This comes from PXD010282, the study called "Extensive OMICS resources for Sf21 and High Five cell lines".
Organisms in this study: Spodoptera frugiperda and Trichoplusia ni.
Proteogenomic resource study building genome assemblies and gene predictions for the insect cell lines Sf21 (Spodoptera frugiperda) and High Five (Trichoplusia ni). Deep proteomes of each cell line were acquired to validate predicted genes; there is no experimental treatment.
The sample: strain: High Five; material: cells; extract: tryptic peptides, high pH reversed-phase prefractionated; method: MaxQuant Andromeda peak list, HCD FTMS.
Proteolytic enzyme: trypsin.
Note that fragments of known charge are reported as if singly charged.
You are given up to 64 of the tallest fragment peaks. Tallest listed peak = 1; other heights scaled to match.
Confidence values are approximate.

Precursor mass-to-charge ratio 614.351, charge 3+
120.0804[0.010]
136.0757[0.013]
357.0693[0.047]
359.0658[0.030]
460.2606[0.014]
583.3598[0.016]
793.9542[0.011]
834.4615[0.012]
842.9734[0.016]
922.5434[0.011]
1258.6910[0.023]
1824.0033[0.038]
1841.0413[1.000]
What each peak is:
460.2606: y7^2
1258.6910: y10 +PLE
842.9734: y14^2
583.3598: b5
922.5434: b8 +PLE
834.4615: y14-NH3^2
120.0804: b2-NH3^2
1841.0413: precursor
Suggested sequence: RVVVEPLELAQEFRR
Chance of being right: 60%
Observed mass: 1840.031 Da